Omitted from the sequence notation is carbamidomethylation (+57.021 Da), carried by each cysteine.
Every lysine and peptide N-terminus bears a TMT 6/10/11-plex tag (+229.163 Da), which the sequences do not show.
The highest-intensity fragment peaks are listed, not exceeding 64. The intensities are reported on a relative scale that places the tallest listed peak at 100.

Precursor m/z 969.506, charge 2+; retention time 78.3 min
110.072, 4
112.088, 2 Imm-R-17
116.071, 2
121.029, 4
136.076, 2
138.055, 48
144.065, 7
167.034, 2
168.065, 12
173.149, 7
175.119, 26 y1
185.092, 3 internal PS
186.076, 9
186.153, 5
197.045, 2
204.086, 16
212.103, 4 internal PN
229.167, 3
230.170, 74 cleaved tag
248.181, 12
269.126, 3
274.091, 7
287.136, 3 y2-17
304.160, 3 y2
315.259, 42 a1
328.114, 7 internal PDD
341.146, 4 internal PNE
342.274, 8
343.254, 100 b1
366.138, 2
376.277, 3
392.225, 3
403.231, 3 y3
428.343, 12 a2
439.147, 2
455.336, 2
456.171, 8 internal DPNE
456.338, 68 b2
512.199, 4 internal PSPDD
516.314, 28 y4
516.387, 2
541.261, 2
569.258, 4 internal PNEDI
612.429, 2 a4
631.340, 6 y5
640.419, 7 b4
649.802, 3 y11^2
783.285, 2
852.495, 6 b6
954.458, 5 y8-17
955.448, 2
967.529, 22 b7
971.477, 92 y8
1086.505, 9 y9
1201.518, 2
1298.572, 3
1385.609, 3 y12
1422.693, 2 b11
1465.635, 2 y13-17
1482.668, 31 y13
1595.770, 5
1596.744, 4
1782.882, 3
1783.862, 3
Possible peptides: {"IIPSPDDPNEDIVER": "almost certain"}
Elemental formula: C81[13C]4H137N20[15N]O30; Bond coverage: 11 of 14; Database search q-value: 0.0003; Protein's organism: Canis lupus; Measured neutral mass: 1936.997 Da

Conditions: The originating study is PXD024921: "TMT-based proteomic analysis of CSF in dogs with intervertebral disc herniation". Sample origin: Canis lupus familiaris. Recorded for this sample: material: cerebrospinal fluid; multiplexed groups: intervertebral disc herniation and healthy control, with pooled internal standard. The protease here was trypsin. Which instrument? Q Exactive Plus.